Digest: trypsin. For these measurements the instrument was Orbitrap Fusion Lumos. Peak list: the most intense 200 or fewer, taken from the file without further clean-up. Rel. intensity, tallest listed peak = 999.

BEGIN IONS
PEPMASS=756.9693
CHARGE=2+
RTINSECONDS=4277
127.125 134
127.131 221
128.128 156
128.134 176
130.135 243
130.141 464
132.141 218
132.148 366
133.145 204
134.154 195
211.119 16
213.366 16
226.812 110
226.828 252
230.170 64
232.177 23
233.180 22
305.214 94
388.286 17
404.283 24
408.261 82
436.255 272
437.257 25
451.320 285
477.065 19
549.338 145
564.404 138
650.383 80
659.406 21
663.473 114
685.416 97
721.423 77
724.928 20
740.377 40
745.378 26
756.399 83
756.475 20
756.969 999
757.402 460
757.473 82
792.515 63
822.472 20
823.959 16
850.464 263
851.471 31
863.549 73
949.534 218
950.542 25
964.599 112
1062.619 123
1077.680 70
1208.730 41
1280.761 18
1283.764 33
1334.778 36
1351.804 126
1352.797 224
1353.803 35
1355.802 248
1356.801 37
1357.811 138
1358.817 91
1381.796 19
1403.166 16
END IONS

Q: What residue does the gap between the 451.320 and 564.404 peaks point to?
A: A gap of 113.084 fits leucine or isoleucine (L/I), residue mass 113.084.

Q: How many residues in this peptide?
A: A total of 8 residues.

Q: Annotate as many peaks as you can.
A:
451.320,y1 +K(tmtpro)
564.404,y2 +I
663.473,y3 +V
792.515,y4 +E
863.549,y5 +A
964.599,y6 +T
1077.680,y7 +I
436.255,b1 +(tmtpro)-M
549.338,b2 +I
650.383,b3 +T
721.423,b4 +A
850.464,b5 +E
949.534,b6 +V
1062.619,b7 +I
408.261,a1
822.472,a5
756.969,prec^2
305.214,cleaved tag
127.125,reporter ion
127.131,reporter ion
128.128,reporter ion
128.134,reporter ion
130.135,reporter ion
130.141,reporter ion
132.141,reporter ion
132.148,reporter ion
133.145,reporter ion
134.154,reporter ion
437.257,b1 M+1
757.473,prec^2 M+1
851.471,b5 M+1
950.542,b6 M+1

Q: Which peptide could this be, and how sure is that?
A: (tmtpro)-MITAEVIK(tmtpro)
Conf.: 99%